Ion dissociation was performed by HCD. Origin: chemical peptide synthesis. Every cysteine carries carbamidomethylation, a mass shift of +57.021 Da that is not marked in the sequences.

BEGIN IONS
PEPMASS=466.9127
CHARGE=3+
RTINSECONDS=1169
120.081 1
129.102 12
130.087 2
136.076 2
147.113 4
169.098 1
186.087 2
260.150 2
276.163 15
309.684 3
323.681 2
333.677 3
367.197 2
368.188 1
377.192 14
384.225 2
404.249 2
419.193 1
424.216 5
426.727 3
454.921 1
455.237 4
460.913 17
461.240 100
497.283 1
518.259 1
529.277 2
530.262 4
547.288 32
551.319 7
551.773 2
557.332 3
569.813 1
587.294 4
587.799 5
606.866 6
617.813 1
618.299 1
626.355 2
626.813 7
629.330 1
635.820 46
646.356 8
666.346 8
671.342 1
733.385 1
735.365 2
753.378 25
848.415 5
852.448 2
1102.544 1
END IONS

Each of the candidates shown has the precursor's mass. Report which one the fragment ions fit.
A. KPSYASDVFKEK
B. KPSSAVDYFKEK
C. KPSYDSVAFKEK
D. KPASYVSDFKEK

Best fit: D
Matched b and y ion counts: 11 for A, 8 for B, 8 for C and 22 for D.

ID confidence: confident, 99%
Matched peaks: 120.081 -> immonium F | 129.102 -> y1-H2O+ | 130.087 -> y1-NH3+ | 136.076 -> immonium Y | 147.113 -> y1+ | 169.098 -> int(PA) | 276.163 -> y4++ | 323.681 -> b6++ | 333.677 -> y5++ | 367.197 -> b7++ | 368.188 -> y6-H2O++ | 377.192 -> y6++ | 384.225 -> b4+ | 404.249 -> y3+ | 419.193 -> int(PASY) | 424.216 -> y11+++ | 426.727 -> y7++ | 460.913 -> parent-H2O+++ | 461.240 -> parent-NH3+++ | 518.259 -> int(PASYV) | 529.277 -> b5-H2O+ | 530.262 -> b5-NH3+ | 547.288 -> b5+ | 551.319 -> y4+ | 551.773 -> y9++ | 587.294 -> y10++ | 587.799 -> y10++ iso1 | 617.813 -> b11-H2O++ | 618.299 -> b11-NH3++ | 626.813 -> b11++ | 629.330 -> b6-NH3+ | 635.820 -> y11++ | 646.356 -> b6+ | 666.346 -> y5+ | 733.385 -> b7+ | 735.365 -> y6-H2O+ | 753.378 -> y6+ | 848.415 -> b8+ | 852.448 -> y7+ | 1102.544 -> y9+